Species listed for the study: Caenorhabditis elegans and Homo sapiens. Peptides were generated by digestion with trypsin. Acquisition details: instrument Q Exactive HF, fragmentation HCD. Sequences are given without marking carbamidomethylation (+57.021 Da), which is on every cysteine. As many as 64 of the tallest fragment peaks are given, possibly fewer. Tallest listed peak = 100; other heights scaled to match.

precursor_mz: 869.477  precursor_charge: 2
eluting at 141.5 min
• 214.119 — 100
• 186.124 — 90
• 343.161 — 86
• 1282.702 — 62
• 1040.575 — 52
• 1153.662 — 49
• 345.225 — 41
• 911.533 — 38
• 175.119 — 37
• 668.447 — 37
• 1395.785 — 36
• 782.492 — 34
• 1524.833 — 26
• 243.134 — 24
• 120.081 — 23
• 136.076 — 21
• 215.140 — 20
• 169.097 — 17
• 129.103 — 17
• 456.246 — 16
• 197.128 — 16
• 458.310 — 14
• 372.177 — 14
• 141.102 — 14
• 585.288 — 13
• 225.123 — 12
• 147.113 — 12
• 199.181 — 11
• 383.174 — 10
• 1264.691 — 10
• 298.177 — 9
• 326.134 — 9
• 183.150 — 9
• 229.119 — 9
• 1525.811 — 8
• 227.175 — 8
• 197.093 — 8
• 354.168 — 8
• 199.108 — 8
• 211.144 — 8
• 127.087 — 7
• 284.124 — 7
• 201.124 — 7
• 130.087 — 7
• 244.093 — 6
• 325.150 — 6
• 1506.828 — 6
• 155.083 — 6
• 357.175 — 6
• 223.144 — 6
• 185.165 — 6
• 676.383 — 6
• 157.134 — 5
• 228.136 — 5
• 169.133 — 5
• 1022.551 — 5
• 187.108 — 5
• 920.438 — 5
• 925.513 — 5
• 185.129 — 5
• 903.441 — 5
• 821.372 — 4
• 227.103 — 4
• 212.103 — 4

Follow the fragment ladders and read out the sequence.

Precursor (2+) at m/z 869.477: neutral mass 1736.939 Da.

Reading the y ions from the C-terminus, with water plus a proton (19.018) as the start:
y1 175.119: +156.101 = R
y3 345.225: +170.106 = possibly A + V, or G + L/I
y4 458.310: +113.085 = L/I
y6 668.447: +210.137 = possibly L/I + P
y7 782.492: +114.045 = N
y8 911.533: +129.041 = E
y9 1040.575: +129.042 = E
y10 1153.662: +113.087 = L/I
y11 1282.702: +129.040 = E
y12 1395.785: +113.083 = L/I
y13 1524.833: +129.048 = E
Step from the final y ion to the whole peptide (MH+): 213.11 = possibly G + R, or N + V

From a start of one proton (1.007), the b ions read from the N-terminal end:
b2 214.119: +213.112 = possibly G + R, or N + V
b3 343.161: +129.042 = E
b4 456.246: +113.085 = L/I
b5 585.288: +129.042 = E

Result: <213.112>ELELEEN<210.137>L<170.106>R, incomplete where a mass is shown. L = Leu or Ile.

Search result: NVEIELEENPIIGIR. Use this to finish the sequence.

213.112 = NV (calculated 213.111)
210.137 = PI (calculated 210.137)
170.106 = GI (calculated 170.106)
Peptide mass: 1736.931 Da (calculated).

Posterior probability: 99%
Explained peaks: 175.119 is y1, 345.225 is y3, 458.310 is y4, 668.447 is y6, 782.492 is y7, 911.533 is y8, 1040.575 is y9, 1153.662 is y10, 1282.702 is y11, 1395.785 is y12, 1524.833 is y13, 214.119 is b2, 343.161 is b3, 456.246 is b4, 585.288 is b5, 1264.691 is y11-H2O, 1506.828 is y13-H2O, 197.093 is b2-NH3, 325.150 is b3-H2O, 326.134 is b3-NH3, 186.124 is a2, 183.150 is internal PI-CO, 199.181 is internal II-CO, 201.124 is internal VE-CO, 211.144 is internal PI, 212.103 is internal NP, 215.140 is internal EI-CO, 225.123 is internal EI-H2O, 227.175 is internal II, 229.119 is internal VE, 243.134 is internal EI, 244.093 is internal EN, 354.168 is internal EIE-H2O, 372.177 is internal EIE